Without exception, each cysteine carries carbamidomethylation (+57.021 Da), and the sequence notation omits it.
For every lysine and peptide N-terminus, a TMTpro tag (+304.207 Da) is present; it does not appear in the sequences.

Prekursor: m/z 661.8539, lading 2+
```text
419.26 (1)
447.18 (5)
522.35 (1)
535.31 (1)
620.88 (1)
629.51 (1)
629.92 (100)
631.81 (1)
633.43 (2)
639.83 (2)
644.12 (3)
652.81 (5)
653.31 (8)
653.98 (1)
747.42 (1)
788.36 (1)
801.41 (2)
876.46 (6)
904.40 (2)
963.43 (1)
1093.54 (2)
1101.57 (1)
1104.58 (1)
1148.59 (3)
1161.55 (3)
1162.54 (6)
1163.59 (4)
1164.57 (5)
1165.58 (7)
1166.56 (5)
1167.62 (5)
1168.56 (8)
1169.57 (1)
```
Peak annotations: {"y4": 447.18, "b1 +N": 419.26, "b3 +TI": 633.43, "b4 +N": 747.42, "b5 +E": 876.46, "b8 +SGQ": 1148.59, "p-18^2+": 652.81}
Top hit: NTINESGQR (85%)
Chemical formula: C47[13C]7H92N16[15N]2O20
Calculated mass: 1321.6911 Da
Precursor error: +1.6 ppm
Intensity explained: 12%
Cleavages seen: 5 of 8
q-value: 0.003
From protein: Serine protease (KY5_7358c, A0A291QLI5)
Location: 235-243
Species: Streptomyces formicae
Precursor neutral mass: 1321.693 Da
Cleavage: one end was not made by the enzyme

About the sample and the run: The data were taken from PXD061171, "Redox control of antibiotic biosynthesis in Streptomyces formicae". In terms of species, the sample is from Streptomyces formicae. Recorded for this sample: material: whole-cell biomass; medium: SFM agar; time: 5 days growth. The proteins had been digested by trypsin. Tandem mass spectra were obtained on Orbitrap Eclipse by means of CID fragmentation. MS2 resolution: low (0.5 m/z tolerance).